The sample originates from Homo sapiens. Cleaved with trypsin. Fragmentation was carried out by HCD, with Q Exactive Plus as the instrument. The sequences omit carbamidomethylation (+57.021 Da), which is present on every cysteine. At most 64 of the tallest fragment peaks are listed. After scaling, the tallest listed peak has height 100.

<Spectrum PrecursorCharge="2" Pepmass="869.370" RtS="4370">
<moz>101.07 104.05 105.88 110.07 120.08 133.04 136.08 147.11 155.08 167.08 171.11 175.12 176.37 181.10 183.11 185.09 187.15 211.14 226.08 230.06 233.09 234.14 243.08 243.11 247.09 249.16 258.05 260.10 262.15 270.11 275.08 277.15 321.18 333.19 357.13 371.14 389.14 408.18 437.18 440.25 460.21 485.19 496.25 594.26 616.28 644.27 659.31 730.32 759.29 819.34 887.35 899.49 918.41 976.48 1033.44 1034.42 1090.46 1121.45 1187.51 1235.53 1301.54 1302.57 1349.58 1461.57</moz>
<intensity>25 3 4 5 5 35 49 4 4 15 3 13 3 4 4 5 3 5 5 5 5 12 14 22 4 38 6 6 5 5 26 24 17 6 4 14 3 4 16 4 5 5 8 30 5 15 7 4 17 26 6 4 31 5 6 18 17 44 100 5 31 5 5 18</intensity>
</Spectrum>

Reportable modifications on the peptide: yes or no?
No reportable modification.

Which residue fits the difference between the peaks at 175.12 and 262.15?
The gap amounts to 87.03; the matching residue is serine (S) at residue mass 87.03.

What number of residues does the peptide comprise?
The peptide is 14 residues long.

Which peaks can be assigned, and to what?
175.12 [y1], 262.15 [y2], 333.19 [y3], 496.25 [y4], 659.31 [y5], 819.34 [y6], 918.41 [y7], 1033.44 [y8], 1090.46 [y9], 1187.51 [y10], 594.26 [y10^2], 1461.57 [y12], 277.15 [b2], 437.18 [b3], 249.16 [a2], 155.08 [int(PG)], 247.09 [int(CN-CO)], 260.10 [int(VC)], 270.11 [int(PGD)], 275.08 [int(CN)], 133.04 [Imm-C(cam)], 136.08 [Imm-Y]

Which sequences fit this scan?
LYCNPGDVCYYASR
Probability: 0.99

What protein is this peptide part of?
Collagen alpha-2(IV) chain (COL4A2, P08572), residues 1547 to 1560.

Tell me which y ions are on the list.
y1, y2, y3, y4, y5, y6, y7, y8, y9, y10 and y12.

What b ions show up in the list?
b2 and b3.